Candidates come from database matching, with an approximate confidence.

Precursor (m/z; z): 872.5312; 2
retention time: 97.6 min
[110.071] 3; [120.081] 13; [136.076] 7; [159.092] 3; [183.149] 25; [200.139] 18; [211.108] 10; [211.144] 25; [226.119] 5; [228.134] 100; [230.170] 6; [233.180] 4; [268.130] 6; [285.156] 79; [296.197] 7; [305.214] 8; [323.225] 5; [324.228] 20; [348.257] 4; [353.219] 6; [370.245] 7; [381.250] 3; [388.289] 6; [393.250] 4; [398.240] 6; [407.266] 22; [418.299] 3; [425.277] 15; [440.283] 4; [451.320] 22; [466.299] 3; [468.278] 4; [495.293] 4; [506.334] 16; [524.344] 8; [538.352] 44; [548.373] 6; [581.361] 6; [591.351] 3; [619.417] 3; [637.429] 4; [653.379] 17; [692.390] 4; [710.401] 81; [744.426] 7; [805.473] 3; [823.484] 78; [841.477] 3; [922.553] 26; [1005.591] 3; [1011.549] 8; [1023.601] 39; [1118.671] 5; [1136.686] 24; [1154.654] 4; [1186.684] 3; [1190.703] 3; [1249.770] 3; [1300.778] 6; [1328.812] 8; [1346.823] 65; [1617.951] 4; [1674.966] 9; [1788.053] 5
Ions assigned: y1 +K[+304.2071] (451.320), y2 +S (538.352), y3 +D (653.379), y4 +G (710.401), y5 +L (823.484), y6 +V (922.553), y7 +T (1023.601), y8 +L (1136.686), y9 +I (1249.770), y10 +P (1346.823), b2 +NL (228.134), b3 +G (285.156), b4 +I (398.240), b5 +P (495.293), y4-18 (692.390), y7-18 (1005.591), y8-18 (1118.671), y10-18 (1328.812), b2-17 (211.108), b3-17 (268.130), b6-17 (591.351), a2 (200.139), a4 (370.245), int(IP-28) (183.149), int(IP) (211.144), int(IPI) (324.228), int(LGIP) (381.250), int(PILT) (425.277), int(PILTV) (524.344), int(PILTVL) (637.429), tag ion (305.214)
Suggested sequence: NLGIPILTVLGDSK[+304.2071]
How sure: 0.99
Modifications: a TMTpro tag on K14 | Molecular formula: C73[13C]7H139N17[15N]2O23 | Calculated monoisotopic mass: 1743.0467 Da | Precursor mass error: +0.7 ppm | Bonds covered: 12 of 13 | Neutral mass: 1743.048 Da | Stretches of unproven order: N1-L2

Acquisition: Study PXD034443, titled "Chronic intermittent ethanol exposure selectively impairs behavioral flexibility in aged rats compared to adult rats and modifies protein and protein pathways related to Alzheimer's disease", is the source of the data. The material is from Rattus norvegicus. Sample details: material: hippocampus; time: aged (70 weeks old at start); tmt mix: ethanol gavage and water gavage rats; fraction: 14. The digestion used trypsin. Instrument used: Q Exactive HF.